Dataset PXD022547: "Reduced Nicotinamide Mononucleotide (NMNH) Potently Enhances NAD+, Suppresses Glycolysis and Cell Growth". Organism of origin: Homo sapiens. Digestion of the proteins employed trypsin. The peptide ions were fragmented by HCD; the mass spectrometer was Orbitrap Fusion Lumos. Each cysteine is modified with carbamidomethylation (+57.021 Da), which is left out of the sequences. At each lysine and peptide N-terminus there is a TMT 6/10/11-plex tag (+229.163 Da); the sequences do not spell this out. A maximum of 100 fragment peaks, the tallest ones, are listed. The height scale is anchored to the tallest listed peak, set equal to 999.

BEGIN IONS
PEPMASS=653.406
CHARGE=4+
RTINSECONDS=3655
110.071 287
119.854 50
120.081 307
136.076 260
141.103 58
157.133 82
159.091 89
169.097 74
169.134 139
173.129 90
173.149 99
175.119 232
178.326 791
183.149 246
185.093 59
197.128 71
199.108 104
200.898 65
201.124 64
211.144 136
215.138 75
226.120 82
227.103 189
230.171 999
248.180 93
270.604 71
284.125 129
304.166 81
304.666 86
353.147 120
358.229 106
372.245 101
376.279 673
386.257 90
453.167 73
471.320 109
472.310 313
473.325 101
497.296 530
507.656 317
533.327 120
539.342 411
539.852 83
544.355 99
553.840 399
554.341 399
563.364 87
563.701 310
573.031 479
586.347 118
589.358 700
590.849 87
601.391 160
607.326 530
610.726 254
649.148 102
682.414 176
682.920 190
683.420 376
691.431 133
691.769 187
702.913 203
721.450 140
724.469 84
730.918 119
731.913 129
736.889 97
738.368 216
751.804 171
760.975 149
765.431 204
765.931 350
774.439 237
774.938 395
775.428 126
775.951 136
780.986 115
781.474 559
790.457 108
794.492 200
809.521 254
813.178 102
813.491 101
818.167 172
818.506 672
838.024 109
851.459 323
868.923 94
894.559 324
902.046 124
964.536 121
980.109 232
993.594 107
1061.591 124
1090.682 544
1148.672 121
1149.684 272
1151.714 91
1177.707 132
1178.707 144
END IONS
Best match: QYKDVAKPVIELYK (confidence 0.99)
Mods: only the fixed ones | Chemical formula: C112[13C]16H208N22[15N]4O30 | Monoisotopic mass: 2609.5968 Da | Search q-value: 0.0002 | Protein match: Adenylate kinase 4, mitochondrial (AK4, P27144) | Location: 173-186 | Protein's organism: Homo sapiens | Order not shown by the fragments: Y2-D4, V5-A6, P8-V9
Annotated peaks:
136.076 → imm. Y
230.171 → whole tag
358.229 → b1
376.279 → y1
497.296 → b4²⁺
507.656 → b7³⁺
539.342 → y2
573.031 → b9³⁺
610.726 → b10³⁺
649.148 → prec-NH3⁴⁺
691.431 → b12³⁺
691.769 → b12³⁺+i
724.469 → y8²⁺
751.804 → y13³⁺
760.975 → b7²⁺
781.474 → y4
809.521 → y10²⁺
894.559 → y5
980.109 → b11²⁺
993.594 → b4
1090.682 → y7